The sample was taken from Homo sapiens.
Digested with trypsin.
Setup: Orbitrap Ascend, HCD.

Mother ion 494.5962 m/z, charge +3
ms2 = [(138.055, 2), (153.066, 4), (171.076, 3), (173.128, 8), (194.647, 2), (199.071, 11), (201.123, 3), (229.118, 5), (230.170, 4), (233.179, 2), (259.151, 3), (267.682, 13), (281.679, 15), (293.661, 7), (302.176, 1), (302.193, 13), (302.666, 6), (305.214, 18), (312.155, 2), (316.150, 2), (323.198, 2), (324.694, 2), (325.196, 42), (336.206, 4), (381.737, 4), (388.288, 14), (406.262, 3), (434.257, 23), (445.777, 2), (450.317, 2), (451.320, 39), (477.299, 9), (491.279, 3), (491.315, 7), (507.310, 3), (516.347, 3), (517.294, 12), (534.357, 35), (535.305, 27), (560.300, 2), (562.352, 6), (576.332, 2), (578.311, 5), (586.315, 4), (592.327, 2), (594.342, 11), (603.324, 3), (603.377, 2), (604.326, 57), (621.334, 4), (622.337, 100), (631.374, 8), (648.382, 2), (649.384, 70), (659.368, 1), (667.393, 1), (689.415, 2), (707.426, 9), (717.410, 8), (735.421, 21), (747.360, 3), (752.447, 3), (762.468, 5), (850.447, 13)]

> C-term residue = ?
Lysine, i.e. K.

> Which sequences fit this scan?
  [TMTpro]-ETSLDT[Phospho]K[TMTpro]	near certain

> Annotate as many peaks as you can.
622.337: b3
649.384: y3-H3PO4
604.326: b3-H2O
325.196: y3-H3PO4++
451.320: y1
534.357: y2-H3PO4
535.305: b2
434.257: b1
735.421: b4
305.214: tag ion
267.682: y2-H3PO4++
850.447: b5
517.294: b2-H2O
594.342: a3
707.426: a4
717.410: b4-H2O
173.128: int SL-CO
229.118: int LD
762.468: y4-H3PO4
381.737: y4-H3PO4++
747.360: y3
201.123: int SL
507.310: a2
406.262: a1
316.150: int SLD

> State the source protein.
Glial fibrillary acidic protein (GFAP, P14136), residues 391 to 397.

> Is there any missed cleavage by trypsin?
No missed sites.

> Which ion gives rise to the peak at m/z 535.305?
Peak at m/z 535.305, assigned b2: the first 2 residues (ET), charge 1+.